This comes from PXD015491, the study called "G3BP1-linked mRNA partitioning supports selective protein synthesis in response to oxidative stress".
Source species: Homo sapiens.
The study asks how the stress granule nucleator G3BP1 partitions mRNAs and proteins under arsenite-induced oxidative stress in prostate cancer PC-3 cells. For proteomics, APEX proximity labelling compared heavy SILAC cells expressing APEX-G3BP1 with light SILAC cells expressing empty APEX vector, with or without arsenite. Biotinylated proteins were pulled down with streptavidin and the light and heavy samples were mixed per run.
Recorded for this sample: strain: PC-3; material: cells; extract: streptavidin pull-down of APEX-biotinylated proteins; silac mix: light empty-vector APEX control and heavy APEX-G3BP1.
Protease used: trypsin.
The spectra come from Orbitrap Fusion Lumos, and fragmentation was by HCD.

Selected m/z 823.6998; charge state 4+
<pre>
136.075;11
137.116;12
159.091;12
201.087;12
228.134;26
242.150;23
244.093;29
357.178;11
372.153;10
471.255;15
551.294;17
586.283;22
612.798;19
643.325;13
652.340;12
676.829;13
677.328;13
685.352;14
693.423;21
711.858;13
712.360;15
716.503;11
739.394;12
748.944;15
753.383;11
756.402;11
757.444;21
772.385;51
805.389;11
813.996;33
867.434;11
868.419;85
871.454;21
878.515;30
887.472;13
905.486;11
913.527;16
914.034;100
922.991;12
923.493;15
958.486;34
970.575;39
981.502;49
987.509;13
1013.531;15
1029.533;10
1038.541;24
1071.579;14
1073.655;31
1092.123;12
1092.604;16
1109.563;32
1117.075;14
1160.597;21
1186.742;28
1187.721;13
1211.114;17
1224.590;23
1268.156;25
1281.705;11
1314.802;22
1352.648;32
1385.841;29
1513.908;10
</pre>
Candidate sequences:
  K(+8)LDGETTDLQDQIAELQAQIDELK(+8)LQLAK(+8): firm
Formula: C123[13C]18H239N31[15N]6O51
Intensity explained: 57%
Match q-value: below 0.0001
Source protein: Myosin-10 (MYH10, P35580)
Position in protein: 1059-1087
Organism: Homo sapiens
Precursor neutral mass: 3290.770 Da
Order not shown by the fragments: K1-E5, T7-D8, D21-L23, K24-K29
Fragment assignments: 137.116 = y1-18, 201.087 = internal-AE, 242.150 = internal-LQ, 244.093 = internal-QD, 357.178 = internal-DLQ, 372.153 = internal-QDQ, 551.294 = b5, 612.798 = b11^2, 652.340 = b6, 676.829 = b12^2, 677.328 = b12^2 M+1, 693.423 = y12^2, 716.503 = y6, 748.944 = y13-17^2, 813.996 = y14^2, 868.419 = b8, 878.515 = y15^2, 914.034 = y16^2, 970.575 = y17^2, 981.502 = b9, 1073.655 = y9, 1092.123 = y19^2, 1109.563 = b10, 1186.742 = y10, 1224.590 = b11, 1314.802 = y11, 1352.648 = b12, 1385.841 = y12, 1513.908 = y13